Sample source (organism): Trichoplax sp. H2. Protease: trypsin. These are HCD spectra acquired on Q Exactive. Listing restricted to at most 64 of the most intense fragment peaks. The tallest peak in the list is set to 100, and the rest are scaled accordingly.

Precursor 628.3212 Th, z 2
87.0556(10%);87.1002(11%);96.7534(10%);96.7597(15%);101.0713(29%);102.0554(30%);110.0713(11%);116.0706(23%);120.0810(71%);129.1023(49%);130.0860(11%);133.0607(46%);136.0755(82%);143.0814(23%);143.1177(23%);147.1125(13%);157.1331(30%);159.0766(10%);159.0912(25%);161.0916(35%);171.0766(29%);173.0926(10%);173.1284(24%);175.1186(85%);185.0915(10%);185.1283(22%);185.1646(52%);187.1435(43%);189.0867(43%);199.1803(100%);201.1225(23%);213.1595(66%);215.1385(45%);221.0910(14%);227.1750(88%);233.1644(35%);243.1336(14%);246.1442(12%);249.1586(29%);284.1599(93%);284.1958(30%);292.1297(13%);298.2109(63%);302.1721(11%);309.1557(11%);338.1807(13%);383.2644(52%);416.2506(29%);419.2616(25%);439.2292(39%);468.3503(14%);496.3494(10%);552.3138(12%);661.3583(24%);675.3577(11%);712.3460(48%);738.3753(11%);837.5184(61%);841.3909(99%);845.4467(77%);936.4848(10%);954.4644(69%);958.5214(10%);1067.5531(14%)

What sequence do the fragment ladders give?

The neutral mass calculated from the precursor m/z 628.3212 and charge 2+ is 1254.628 Da.

y series, read from the C-terminus, starting from water plus a proton (19.018):
y1 175.1186: +156.1008 = R
y2 338.1807: +163.0621 = Y
y3 439.2292: +101.0485 = T
y4 552.3138: +113.0846 = L/I
y5 712.3460: +160.0322 = C(+57.02)
y6 841.3909: +129.0449 = E
y7 954.4644: +113.0735 = L/I
y8 1067.5531: +113.0887 = L/I
From the last y ion up to MH+: 188.08 = a gap, perhaps S + T

Reading from the N-terminal end, the b series starts at a proton (1.007):
b2 189.0867: +188.0794 = a gap, perhaps G + M, or S + T
b3 302.1721: +113.0854 = L/I

Putting the steps together: [188.0794]LLEC(cam)LTYR. This is not a full sequence. Read L as L or I.

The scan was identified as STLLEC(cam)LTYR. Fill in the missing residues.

ST accounts for the 188.0794 gap (calc. 188.080).
Its calculated mass is 1254.628 Da, and the precursor gives 1254.628.

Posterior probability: 99%
Fragment assignments: y1+ at 175.1186, y2+ at 338.1807, y3+ at 439.2292, y4+ at 552.3138, y5+ at 712.3460, y6+ at 841.3909, y7+ at 954.4644, y8+ at 1067.5531, b2+ at 189.0867, b3+ at 302.1721, b2-H2O+ at 171.0766, b3-H2O+ at 284.1599, a2+ at 161.0916, Imm-E at 102.0554, Imm-Y at 136.0755